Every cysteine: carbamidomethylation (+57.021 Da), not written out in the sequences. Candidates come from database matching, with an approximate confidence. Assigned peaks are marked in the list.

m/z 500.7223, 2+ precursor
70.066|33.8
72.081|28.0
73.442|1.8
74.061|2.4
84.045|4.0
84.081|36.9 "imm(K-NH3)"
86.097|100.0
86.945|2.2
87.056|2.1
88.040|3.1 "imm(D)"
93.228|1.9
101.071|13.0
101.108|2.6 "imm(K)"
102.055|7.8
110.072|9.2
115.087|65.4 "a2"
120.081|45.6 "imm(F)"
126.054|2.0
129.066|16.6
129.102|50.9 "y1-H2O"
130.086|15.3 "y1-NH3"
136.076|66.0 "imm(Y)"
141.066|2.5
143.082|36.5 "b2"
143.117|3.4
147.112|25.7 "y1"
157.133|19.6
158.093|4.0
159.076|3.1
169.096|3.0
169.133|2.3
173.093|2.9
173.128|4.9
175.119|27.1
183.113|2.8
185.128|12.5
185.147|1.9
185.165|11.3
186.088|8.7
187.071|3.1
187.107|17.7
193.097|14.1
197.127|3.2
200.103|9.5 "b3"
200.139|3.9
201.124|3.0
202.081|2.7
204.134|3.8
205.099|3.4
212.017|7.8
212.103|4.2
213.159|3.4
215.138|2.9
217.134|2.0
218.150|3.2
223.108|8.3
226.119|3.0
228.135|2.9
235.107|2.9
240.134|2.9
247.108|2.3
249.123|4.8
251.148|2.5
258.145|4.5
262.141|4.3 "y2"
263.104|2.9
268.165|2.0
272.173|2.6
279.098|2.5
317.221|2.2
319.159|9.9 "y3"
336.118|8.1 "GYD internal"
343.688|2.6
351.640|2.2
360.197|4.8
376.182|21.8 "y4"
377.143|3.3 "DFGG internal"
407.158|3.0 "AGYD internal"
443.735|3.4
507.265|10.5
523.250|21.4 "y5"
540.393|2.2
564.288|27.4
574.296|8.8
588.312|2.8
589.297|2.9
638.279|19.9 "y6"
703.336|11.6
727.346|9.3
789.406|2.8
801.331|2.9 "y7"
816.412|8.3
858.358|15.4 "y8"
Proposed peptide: AAGYDFGGDK
Chance of being right: 99%
Could also be: none
Chemical formula: C44H61N11O16 | Mass error: +0.3 ppm | Intensity explained: 46% | Residues whose order the peaks leave open: none

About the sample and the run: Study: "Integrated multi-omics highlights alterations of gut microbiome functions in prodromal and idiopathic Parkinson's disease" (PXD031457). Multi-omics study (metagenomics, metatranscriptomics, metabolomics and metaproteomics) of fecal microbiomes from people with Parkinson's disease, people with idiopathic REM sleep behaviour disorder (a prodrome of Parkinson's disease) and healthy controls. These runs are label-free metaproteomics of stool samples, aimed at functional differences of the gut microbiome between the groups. Sample details: organism: human gut metagenome; material: feces. Digestion protease: trypsin. The measurements were made on Q Exactive HF.